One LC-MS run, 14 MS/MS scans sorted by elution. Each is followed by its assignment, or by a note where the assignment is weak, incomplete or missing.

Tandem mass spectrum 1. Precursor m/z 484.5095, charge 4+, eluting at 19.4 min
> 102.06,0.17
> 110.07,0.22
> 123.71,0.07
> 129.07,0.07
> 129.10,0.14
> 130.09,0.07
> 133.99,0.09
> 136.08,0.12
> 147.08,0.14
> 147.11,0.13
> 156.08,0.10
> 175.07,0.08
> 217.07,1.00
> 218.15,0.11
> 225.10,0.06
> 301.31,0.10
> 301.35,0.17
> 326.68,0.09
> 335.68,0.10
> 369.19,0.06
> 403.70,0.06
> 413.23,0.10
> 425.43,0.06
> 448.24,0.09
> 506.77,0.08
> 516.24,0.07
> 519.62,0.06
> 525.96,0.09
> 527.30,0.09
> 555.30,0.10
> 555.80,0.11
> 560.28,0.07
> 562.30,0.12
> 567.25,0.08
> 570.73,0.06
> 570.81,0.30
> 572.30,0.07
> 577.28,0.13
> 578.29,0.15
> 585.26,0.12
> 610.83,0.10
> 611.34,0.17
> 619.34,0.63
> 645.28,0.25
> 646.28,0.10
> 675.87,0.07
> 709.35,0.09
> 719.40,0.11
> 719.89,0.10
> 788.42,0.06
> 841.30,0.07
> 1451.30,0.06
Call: SSSVHSIPSTANRPNRPK, probable
Modified residues: none; Chemical formula: C80H135N29O27
Matched peaks:
- 147.11: y1
- 527.30: y9^2
- 570.81: y10^2
- 619.34: y11^2
- 413.23: y11^3
- 675.87: y12^2
- 719.40: y13^2
- 175.07: b2
- 585.26: b6
- 129.10: y1-18
- 130.09: y1-17
- 562.30: y10-17^2
- 610.83: y11-17^2
- 567.25: b6-18
- 147.08: a2
- 110.07: Imm-H

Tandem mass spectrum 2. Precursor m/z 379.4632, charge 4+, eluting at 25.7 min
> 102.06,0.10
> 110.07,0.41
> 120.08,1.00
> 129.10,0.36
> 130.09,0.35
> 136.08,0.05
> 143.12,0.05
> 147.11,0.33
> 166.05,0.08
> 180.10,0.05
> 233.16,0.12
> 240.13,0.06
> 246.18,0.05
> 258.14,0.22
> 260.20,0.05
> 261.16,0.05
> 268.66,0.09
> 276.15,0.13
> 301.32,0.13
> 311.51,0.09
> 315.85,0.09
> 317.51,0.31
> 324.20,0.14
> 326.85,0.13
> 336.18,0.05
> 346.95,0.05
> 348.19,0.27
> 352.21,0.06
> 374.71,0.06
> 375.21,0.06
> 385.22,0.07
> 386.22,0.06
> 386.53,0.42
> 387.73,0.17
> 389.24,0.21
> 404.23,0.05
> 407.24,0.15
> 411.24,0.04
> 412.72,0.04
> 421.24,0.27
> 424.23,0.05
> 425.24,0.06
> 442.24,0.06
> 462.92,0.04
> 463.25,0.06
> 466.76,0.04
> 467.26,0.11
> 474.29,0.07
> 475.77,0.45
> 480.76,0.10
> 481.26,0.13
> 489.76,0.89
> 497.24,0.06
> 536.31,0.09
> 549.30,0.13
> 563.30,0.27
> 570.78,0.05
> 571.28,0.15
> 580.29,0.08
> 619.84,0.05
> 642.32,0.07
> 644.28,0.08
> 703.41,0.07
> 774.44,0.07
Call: VREGEAVASARELK, confident
Modified residues: none; Chemical formula: C63H111N21O22
Matched peaks:
- 147.11: y1
- 260.20: y2
- 389.24: y3
- 703.41: y6
- 352.21: y6^2
- 387.73: y7^2
- 442.24: b4
- 571.28: b5
- 642.32: b6
- 129.10: y1-18
- 130.09: y1-17
- 120.08: b2-17^2
- 424.23: b4-18
- 375.21: parent-17^4
- 240.13: int VAS-18
- 258.14: int VAS
- 386.22: int ASAR
- 102.06: Imm-E

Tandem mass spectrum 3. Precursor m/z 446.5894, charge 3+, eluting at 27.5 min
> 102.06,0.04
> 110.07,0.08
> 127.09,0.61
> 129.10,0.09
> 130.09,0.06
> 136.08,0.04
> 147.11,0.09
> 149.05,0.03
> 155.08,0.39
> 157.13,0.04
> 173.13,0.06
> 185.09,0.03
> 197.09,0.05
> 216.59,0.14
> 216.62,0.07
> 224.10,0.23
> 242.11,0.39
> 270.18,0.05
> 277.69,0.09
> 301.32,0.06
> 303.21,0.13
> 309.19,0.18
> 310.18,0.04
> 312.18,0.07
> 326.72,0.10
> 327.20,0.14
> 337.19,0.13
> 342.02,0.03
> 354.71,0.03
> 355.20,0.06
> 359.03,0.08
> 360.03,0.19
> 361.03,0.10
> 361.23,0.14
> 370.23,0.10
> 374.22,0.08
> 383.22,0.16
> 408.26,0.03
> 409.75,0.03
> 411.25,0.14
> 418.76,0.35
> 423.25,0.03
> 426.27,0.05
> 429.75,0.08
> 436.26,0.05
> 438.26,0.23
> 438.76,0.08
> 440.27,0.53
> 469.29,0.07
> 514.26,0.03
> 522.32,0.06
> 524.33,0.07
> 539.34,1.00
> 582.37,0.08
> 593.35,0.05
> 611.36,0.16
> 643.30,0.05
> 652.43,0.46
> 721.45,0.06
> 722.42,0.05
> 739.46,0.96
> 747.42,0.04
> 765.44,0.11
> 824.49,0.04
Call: AIRQIIEHTEK, probable
Modified residues: none; Chemical formula: C58H100N18O18
Matched peaks:
- 147.11: y1
- 514.26: y4
- 643.30: y5
- 469.29: b4
- 582.37: b5
- 824.49: b7
- 129.10: y1-18
- 130.09: y1-17
- 157.13: a2
- 102.06: Imm-E
- 110.07: Imm-H

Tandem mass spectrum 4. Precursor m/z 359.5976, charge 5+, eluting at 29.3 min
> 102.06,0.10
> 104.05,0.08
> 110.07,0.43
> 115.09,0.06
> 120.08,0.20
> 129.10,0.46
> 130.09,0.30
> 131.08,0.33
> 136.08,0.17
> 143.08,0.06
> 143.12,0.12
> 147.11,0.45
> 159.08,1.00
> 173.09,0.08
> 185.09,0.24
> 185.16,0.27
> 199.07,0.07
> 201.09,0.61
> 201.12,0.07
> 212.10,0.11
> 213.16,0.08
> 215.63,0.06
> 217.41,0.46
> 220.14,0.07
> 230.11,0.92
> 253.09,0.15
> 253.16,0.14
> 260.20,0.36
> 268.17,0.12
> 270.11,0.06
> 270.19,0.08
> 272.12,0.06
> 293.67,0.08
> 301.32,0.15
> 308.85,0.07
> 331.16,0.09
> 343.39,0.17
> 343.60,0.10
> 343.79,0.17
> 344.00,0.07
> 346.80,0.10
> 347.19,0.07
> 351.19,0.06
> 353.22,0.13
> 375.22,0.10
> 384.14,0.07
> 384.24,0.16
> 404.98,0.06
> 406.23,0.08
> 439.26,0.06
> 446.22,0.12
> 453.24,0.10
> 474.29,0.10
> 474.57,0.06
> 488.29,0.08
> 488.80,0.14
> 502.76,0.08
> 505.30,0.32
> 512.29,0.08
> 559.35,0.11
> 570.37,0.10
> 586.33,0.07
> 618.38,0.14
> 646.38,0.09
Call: LRNM(ox)LIRTHMHDLK, possible; or LRNMLIRTHM(ox)HDLK, possible
Matched peaks for the first candidate:
- 147.11: y1
- 260.20: y2
- 375.22: y3
- 512.29: y4
- 270.19: b2
- 384.24: b3
- 129.10: y1-18
- 130.09: y1-17
- 253.16: b2-17
- 346.80: parent-64^5
- 104.05: Imm-M
- 110.07: Imm-H

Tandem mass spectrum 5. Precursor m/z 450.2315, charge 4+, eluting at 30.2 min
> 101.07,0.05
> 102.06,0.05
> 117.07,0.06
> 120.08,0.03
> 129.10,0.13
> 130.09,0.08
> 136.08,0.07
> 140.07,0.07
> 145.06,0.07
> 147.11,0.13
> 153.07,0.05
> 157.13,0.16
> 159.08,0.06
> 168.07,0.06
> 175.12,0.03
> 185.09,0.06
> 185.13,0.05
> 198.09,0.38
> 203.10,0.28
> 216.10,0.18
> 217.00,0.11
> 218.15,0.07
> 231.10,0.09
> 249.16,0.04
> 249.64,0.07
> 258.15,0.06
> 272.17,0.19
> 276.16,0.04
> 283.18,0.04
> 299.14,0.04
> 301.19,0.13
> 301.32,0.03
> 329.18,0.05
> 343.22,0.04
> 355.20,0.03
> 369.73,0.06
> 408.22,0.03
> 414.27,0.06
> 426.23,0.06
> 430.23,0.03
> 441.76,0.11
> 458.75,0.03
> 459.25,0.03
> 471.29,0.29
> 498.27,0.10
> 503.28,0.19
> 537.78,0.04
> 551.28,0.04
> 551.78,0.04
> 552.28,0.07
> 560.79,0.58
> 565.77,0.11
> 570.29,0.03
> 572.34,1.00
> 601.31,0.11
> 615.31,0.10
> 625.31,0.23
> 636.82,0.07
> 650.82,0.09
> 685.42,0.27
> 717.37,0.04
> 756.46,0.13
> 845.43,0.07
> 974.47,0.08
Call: TSWRENREAVAPEPR, probable
Modified residues: none; Chemical formula: C76H120N26O25
Matched peaks:
- 175.12: y1
- 272.17: y2
- 498.27: y4
- 249.64: y4^2
- 565.77: b9^2
- 615.31: b10^2
- 650.82: b11^2
- 552.28: y5-17
- 102.06: Imm-E
Further peaks fit a co-eluting peptide: GSAITGPVAK, charge 2, m/z 450.76; its peaks: b2 145.06, y1 147.11, b3 216.10, y2 218.15, b4 329.18, y4 414.27, b5 430.23, y5 471.29, y6 572.34, y7 685.42, y8 756.46

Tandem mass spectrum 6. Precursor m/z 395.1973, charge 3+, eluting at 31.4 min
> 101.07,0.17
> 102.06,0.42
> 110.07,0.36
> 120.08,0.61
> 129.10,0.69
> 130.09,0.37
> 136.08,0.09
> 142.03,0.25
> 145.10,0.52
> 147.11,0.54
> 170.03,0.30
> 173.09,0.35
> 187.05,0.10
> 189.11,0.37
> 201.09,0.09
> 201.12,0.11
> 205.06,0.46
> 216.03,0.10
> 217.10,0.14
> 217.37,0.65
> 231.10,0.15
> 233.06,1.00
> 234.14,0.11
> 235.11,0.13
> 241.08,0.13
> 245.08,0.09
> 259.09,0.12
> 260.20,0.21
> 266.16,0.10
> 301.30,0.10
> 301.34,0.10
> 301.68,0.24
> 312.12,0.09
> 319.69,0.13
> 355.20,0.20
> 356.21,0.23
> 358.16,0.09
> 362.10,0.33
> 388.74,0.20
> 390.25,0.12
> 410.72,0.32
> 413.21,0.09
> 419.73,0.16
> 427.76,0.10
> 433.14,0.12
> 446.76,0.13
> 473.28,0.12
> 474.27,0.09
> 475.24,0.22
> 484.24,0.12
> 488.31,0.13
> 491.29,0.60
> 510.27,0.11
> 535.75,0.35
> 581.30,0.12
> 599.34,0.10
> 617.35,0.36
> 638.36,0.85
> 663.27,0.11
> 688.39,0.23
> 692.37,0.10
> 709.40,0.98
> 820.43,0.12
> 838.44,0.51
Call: ICEEAFTRSK, confident
Modified residues: none; Chemical formula: C50H82N14O17S
Matched peaks:
- 147.11: y1
- 234.14: y2
- 390.25: y3
- 491.29: y4
- 638.36: y5
- 319.69: y5^2
- 709.40: y6
- 355.20: y6^2
- 838.44: y7
- 419.73: y7^2
- 484.24: y8^2
- 535.75: y9^2
- 217.10: b2
- 129.10: y1-18
- 130.09: y1-17
- 473.28: y4-18
- 474.27: y4-17
- 692.37: y6-17
- 820.43: y7-18
- 410.72: y7-18^2
- 475.24: y8-18^2
- 189.11: a2
- 173.09: int EA-28
- 201.09: int EA
- 205.06: int CE-28
- 231.10: int EE-28
- 233.06: int CE
- 241.08: int EE-18
- 259.09: int EE
- 362.10: int CEE
- 433.14: int CEEA
- 102.06: Imm-E
- 120.08: Imm-F

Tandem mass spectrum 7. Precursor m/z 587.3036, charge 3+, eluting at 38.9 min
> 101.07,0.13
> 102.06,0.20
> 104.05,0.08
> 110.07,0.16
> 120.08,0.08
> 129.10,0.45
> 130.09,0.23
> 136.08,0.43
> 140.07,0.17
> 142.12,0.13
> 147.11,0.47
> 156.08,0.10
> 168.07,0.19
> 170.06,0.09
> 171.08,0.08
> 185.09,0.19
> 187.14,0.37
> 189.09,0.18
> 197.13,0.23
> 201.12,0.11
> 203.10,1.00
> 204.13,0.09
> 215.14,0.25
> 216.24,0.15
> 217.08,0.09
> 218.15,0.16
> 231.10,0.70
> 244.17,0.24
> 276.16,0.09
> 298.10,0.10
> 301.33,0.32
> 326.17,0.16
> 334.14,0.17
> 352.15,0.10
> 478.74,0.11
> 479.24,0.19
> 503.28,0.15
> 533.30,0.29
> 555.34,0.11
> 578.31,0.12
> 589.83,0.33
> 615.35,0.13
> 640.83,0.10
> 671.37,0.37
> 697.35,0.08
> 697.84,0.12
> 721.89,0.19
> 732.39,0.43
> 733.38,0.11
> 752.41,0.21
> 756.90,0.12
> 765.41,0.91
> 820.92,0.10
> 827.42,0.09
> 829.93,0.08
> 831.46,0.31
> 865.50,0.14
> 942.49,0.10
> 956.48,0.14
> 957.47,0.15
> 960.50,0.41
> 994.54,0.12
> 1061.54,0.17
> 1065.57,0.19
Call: TESTYLAEIHRQSPK, confident
Modified residues: none; Chemical formula: C76H122N22O26
Matched peaks:
- 147.11: y1
- 244.17: y2
- 615.35: y5
- 752.41: y6
- 865.50: y7
- 994.54: y8
- 1065.57: y9
- 533.30: y9^2
- 589.83: y10^2
- 671.37: y11^2
- 721.89: y12^2
- 765.41: y13^2
- 829.93: y14^2
- 231.10: b2
- 129.10: y1-18
- 130.09: y1-17
- 756.90: y13-17^2
- 820.92: y14-18^2
- 203.10: a2
- 171.08: int ST-18
- 185.09: int SP
- 189.09: int ST
- 217.08: int ES
- 334.14: int STY-18
- 352.15: int STY
- 101.07: Imm-Q
- 102.06: Imm-E
- 110.07: Imm-H
- 136.08: Imm-Y
Further peaks fit a co-eluting peptide: LTEVTQNIEK, charge 2, m/z 587.82; its peaks: b2 215.14, y2 276.16, y4 503.28, y6 732.39, y7 831.46, y8 960.50, y9 1061.54

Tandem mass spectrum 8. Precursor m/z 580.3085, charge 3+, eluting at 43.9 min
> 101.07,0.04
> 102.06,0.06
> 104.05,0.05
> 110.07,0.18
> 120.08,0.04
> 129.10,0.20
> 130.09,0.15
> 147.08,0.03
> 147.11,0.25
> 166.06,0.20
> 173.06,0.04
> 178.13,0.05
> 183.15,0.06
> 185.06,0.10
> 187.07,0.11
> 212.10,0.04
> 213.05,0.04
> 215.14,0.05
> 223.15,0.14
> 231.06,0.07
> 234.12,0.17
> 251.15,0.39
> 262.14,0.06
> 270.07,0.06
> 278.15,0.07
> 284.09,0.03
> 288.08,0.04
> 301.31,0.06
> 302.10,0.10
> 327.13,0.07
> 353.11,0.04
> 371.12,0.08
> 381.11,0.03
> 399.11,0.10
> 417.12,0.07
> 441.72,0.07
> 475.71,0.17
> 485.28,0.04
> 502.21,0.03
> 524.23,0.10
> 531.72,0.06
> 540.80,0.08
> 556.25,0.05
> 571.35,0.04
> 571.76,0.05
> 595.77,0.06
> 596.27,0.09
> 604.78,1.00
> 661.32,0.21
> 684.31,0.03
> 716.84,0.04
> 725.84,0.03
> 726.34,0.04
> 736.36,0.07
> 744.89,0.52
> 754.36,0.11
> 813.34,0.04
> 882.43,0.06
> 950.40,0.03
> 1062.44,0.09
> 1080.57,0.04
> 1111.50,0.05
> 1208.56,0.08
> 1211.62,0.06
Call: LHPITRLENQQMMK, possible
Matched peaks:
- 147.11: y1
- 278.15: y2
- 744.89: y12^2
- 251.15: b2
- 129.10: y1-18
- 130.09: y1-17
- 736.36: y12-17^2
- 223.15: a2
- 101.07: Imm-Q
- 102.06: Imm-E
- 104.05: Imm-M
- 110.07: Imm-H

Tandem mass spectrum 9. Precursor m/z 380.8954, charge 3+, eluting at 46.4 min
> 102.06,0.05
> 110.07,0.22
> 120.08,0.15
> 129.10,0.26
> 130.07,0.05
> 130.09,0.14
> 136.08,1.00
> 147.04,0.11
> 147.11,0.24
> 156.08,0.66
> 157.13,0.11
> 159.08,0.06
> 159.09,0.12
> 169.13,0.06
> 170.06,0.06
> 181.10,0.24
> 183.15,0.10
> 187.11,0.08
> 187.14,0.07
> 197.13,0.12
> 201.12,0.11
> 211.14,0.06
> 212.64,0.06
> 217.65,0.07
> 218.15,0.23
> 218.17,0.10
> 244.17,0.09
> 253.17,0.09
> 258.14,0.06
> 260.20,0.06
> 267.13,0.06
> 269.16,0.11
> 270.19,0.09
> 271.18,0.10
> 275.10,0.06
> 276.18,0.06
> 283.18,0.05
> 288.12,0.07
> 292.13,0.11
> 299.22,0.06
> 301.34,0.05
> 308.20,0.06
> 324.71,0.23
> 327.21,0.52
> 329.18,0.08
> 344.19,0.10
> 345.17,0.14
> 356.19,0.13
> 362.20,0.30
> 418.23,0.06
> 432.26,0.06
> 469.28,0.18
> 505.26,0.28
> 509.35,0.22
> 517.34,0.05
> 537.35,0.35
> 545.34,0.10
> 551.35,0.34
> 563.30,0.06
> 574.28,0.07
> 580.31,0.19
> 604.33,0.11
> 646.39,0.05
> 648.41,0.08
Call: RGLPLVSAEAK, confident
Modified residues: none; Chemical formula: C50H89N15O15
Matched peaks:
- 147.11: y1
- 218.15: y2
- 418.23: y4
- 505.26: y5
- 604.33: y6
- 327.21: b3
- 212.64: b4^2
- 537.35: b5
- 129.10: y1-18
- 130.09: y1-17
- 201.12: y2-17
- 329.18: y3-18
- 299.22: a3
- 509.35: a5
- 258.14: int VSA
- 288.12: int SAE
- 102.06: Imm-E

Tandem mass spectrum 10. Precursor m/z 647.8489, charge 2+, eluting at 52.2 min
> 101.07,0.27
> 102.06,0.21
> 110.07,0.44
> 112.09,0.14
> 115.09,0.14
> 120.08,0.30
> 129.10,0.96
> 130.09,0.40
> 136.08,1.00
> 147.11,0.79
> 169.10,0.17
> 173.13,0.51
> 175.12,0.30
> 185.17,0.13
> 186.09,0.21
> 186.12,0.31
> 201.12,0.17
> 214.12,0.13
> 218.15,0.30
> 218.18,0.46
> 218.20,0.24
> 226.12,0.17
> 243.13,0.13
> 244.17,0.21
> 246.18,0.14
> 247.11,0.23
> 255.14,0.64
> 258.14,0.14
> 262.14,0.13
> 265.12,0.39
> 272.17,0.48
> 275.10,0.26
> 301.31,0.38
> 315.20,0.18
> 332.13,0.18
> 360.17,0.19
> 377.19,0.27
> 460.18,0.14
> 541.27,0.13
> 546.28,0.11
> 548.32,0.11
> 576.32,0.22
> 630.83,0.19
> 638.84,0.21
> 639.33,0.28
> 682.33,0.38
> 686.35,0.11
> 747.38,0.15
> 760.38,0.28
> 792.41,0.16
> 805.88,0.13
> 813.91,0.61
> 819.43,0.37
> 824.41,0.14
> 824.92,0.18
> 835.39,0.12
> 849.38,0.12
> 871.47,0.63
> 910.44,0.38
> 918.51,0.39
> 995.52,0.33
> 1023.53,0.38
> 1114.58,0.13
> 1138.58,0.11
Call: YGRVGDVYIPR, confident
Modified residues: none; Chemical formula: C59H91N17O16
Matched peaks:
- 175.12: y1
- 272.17: y2
- 548.32: y4
- 819.43: y7
- 918.51: y8
- 377.19: b3
- 747.38: b7
- 910.44: b8
- 1023.53: b9
- 255.14: y2-17
- 360.17: b3-17
- 258.14: b5-18^2
- 638.84: parent-18^2
- 639.33: parent-17^2
- 112.09: Imm-R-17
- 136.08: Imm-Y

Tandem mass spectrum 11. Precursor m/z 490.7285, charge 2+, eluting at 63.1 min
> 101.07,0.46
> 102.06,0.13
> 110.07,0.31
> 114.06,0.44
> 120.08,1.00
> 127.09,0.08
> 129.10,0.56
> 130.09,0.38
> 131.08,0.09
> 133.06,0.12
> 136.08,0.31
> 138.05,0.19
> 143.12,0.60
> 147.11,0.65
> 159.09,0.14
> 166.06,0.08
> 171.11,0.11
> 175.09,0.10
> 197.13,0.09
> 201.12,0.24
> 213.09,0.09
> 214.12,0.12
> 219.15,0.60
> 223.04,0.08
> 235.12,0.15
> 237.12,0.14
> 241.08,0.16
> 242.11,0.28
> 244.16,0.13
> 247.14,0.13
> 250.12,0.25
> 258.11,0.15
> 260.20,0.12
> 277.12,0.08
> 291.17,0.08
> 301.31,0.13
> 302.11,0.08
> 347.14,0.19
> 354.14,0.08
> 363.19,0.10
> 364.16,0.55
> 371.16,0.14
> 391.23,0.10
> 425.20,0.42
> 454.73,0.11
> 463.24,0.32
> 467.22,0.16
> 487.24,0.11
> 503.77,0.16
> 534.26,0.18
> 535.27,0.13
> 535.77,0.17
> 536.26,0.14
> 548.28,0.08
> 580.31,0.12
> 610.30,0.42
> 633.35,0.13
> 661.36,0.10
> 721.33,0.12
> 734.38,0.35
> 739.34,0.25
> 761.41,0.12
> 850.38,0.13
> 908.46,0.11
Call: (ac)-AQEFVNCK, confident
Modified residues: acetylation on the N-terminus; Chemical formula: C42H65N11O14S
Matched peaks:
- 147.11: y1
- 250.12: y2
- 364.16: y3
- 463.24: y4
- 610.30: y5
- 739.34: y6
- 114.06: b1
- 242.11: b2
- 371.16: b3
- 129.10: y1-18
- 130.09: y1-17
- 347.14: y3-17
- 721.33: y6-18
- 850.38: y7-17
- 425.20: y7-18^2
- 214.12: a2
- 219.15: int FV-28
- 247.14: int FV
- 258.11: int QE
- 277.12: int EF
- 101.07: Imm-Q
- 102.06: Imm-E
- 120.08: Imm-F

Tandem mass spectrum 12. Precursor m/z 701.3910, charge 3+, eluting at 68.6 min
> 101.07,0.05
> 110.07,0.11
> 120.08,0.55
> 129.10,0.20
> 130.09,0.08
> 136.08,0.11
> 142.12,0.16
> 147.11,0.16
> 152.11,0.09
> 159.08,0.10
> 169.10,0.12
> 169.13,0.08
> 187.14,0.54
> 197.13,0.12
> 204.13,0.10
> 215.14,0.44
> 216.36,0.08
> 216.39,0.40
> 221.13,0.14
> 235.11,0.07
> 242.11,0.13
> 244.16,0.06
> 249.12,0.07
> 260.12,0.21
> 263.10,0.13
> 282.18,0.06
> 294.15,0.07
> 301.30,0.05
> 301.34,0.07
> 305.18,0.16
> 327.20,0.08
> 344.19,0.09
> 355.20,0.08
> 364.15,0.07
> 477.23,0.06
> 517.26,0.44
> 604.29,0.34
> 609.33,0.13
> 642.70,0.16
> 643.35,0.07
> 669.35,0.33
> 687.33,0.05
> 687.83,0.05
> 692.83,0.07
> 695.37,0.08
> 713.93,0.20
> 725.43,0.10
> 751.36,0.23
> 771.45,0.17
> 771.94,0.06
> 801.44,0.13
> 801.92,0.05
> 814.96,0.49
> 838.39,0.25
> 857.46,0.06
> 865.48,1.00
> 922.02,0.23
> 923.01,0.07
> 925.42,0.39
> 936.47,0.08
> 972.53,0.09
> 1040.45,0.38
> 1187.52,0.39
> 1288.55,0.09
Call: TGTLTSDSLVVRGVAGLRDGK, probable
Modified residues: none; Chemical formula: C88H156N28O31
Matched peaks:
- 147.11: y1
- 204.13: y2
- 713.93: y14^2
- 771.45: y15^2
- 814.96: y16^2
- 865.48: y17^2
- 922.02: y18^2
- 159.08: b2
- 260.12: b3
- 129.10: y1-18
- 130.09: y1-17
- 242.11: b3-18
- 355.20: b4-18

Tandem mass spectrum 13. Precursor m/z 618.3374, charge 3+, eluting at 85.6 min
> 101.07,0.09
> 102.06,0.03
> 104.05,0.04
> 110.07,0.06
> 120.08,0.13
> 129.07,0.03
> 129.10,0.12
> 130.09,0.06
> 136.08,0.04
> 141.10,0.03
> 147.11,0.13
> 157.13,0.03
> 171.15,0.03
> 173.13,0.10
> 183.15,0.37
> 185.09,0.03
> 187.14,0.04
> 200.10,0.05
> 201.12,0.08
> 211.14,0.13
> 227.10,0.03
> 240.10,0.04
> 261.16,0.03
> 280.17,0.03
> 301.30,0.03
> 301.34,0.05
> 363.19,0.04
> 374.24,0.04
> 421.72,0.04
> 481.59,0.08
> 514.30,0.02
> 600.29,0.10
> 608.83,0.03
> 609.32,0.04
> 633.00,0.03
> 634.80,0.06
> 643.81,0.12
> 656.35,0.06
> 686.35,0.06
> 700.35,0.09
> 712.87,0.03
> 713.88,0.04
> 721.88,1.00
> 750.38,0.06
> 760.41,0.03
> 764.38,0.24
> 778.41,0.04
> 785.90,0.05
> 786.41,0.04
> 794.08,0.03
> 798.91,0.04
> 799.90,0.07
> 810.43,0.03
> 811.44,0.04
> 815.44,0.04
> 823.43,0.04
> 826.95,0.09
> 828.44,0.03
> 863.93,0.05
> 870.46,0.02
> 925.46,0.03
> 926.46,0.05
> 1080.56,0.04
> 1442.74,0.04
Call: LSPIPEEVVRGALESEK, probable
Modified residues: none; Chemical formula: C81H137N21O28
Matched peaks:
- 147.11: y1
- 363.19: y3
- 608.83: y11^2
- 1442.74: y13
- 721.88: y13^2
- 778.41: y14^2
- 826.95: y15^2
- 870.46: y16^2
- 201.12: b2
- 129.10: y1-18
- 130.09: y1-17
- 712.87: y13-18^2
- 280.17: b3-18
- 173.13: a2
- 102.06: Imm-E

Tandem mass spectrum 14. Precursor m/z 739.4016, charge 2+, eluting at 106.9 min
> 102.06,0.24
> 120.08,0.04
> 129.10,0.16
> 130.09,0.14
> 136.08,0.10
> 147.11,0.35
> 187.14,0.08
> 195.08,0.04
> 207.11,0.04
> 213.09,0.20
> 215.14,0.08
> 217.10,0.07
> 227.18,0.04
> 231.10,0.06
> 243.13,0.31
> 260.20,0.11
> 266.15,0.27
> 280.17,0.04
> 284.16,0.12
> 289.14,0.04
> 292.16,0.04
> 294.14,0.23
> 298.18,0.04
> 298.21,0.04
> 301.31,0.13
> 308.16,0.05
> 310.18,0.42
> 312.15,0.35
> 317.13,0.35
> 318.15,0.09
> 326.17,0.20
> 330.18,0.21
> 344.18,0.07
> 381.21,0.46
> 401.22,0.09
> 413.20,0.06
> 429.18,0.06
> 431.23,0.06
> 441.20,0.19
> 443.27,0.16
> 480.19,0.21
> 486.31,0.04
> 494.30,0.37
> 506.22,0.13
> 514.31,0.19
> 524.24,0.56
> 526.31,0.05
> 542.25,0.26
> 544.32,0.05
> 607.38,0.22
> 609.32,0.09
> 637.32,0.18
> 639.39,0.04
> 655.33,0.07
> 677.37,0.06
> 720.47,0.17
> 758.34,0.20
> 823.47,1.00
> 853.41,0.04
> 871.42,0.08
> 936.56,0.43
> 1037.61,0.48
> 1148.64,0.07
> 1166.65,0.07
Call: (pyro)-QSLETICLLLAYK, confident
Modified residues: cyclisation to pyroglutamate on the N-terminus; Chemical formula: C68H112N14O20S
Matched peaks:
- 147.11: y1
- 310.18: y2
- 381.21: y3
- 494.30: y4
- 607.38: y5
- 720.47: y6
- 823.47: y7
- 936.56: y8
- 1037.61: y9
- 1166.65: y10
- 312.15: b3
- 441.20: b4
- 542.25: b5
- 655.33: b6
- 758.34: b7
- 871.42: b8
- 129.10: y1-18
- 130.09: y1-17
- 292.16: y2-18
- 1148.64: y10-18
- 294.14: b3-18
- 524.24: b5-18
- 637.32: b6-18
- 853.41: b8-18
- 284.16: a3
- 413.20: a4
- 187.14: int TI-28
- 213.09: int ET-18
- 215.14: int TI
- 217.10: int IC
- 227.18: int LL
- 231.10: int ET
- 243.13: int LE
- 298.21: int LLA
- 318.15: int TIC
- 326.17: int LET-18
- 330.18: int ICL
- 344.18: int LET
- 431.23: int TICL
- 443.27: int ICLL
- 102.06: Imm-E
- 136.08: Imm-Y

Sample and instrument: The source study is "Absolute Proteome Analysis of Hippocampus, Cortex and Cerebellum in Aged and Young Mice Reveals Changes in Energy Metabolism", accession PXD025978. Biological source: Mus musculus. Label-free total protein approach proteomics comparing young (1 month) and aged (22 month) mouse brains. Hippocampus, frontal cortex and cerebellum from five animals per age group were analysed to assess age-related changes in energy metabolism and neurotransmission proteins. Proteins were digested with trypsin. Instrument and fragmentation method: Q Exactive HF, HCD.